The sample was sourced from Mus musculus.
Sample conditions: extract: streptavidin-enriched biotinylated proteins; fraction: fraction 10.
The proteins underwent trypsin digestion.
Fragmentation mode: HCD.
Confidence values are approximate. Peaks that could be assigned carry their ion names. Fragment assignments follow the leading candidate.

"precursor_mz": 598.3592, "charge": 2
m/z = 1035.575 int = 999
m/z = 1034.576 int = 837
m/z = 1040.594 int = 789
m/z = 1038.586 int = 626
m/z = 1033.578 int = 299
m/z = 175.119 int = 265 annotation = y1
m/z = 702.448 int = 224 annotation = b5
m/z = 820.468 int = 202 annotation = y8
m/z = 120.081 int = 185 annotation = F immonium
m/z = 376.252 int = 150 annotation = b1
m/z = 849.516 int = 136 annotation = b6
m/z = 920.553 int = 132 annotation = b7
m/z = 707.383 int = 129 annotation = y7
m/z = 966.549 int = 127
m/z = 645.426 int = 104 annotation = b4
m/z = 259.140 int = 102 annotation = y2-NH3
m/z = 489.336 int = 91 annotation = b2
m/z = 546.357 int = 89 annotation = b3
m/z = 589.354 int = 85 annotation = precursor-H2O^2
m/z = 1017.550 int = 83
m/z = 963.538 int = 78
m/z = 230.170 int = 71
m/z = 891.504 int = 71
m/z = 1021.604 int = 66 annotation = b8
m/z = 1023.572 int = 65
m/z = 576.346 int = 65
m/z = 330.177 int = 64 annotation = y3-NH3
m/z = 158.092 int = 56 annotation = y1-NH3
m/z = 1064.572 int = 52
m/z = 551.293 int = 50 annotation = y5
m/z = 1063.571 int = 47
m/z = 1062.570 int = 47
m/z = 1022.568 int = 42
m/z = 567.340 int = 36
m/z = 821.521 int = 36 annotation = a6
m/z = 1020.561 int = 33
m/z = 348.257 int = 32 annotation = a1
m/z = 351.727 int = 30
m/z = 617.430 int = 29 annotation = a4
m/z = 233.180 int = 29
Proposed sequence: (tmtpro)-ALGVGFATR
Reliability: confident, 99%
Intensity explained: 33%
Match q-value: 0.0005
Protein match: Fatty acid-binding protein, brain (Fabp7, P51880)
Location: 23-31
Protein's organism: Mus musculus